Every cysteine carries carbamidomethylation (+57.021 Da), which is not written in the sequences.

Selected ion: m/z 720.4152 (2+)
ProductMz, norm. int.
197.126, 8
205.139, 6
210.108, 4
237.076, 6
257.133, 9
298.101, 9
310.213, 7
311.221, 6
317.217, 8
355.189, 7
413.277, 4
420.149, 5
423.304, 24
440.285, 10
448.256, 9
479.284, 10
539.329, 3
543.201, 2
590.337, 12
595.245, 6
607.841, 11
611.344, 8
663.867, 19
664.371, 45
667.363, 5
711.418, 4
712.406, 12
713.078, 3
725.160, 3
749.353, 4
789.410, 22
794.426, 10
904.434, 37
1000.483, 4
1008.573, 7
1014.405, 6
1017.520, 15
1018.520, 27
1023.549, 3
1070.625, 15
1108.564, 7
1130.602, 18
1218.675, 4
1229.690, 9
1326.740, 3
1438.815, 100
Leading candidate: LPVIIDEANGTIGK
Probability: 0.90
PTMs: none
Precursor neutral mass: 1438.816 Da
Order not shown by the fragments: E7-T11, I12-K14
Marked peaks: {"y(9)": 904.434, "b(4)": 423.304, "y(8)": 789.410, "y(13)²⁺": 663.867, "y(11)": 1130.602, "y(10)": 1017.520, "y(12)": 1229.690, "y(3)": 317.217, "b(3)": 310.213, "internal-PVIIDE": 667.363, "prec-H2O²⁺": 711.418, "b(12)-H2O": 1218.675, "y(10)-NH3": 1000.483, "y(13)": 1326.740}

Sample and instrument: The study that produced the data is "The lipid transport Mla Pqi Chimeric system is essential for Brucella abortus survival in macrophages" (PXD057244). Species sampled: Brucella abortus. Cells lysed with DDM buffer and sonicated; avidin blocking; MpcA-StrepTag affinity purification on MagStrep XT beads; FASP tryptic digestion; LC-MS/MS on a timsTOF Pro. Conditions of this sample: material: cell lysate; extract: Strep-tag affinity pull-down of MpcA (MagStrep XT beads). Proteolysis: trypsin. The spectra were recorded on timsTOF Pro.